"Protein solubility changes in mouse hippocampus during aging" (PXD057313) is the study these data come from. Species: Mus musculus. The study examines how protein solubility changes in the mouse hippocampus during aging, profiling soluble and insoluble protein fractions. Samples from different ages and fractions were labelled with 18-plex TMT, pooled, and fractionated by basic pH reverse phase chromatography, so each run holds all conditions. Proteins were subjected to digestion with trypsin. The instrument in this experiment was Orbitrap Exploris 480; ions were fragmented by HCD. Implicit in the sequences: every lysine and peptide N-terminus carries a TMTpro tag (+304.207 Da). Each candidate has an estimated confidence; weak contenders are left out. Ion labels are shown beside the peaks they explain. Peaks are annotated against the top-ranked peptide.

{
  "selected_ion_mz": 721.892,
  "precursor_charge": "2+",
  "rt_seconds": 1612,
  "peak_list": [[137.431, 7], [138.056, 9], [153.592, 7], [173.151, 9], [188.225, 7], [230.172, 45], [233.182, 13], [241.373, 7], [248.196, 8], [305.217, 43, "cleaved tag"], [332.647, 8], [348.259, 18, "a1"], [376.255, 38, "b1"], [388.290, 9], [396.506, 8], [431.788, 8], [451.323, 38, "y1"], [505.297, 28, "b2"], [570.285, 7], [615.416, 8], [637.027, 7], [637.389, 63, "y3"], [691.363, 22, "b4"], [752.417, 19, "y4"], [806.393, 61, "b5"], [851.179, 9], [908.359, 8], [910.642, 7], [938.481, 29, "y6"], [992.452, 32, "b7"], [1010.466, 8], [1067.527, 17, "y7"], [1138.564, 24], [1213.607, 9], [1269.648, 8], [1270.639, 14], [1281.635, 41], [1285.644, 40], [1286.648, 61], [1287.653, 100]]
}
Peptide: AEGEDGEK - confident
Modified residues: only the fixed ones; Molecular formula: C48[13C]14H101N11[15N]4O23; Monoisotopic mass: 1441.7546 Da; Backbone bonds with an ion: 5 of 7; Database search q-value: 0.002; Organism: Mus musculus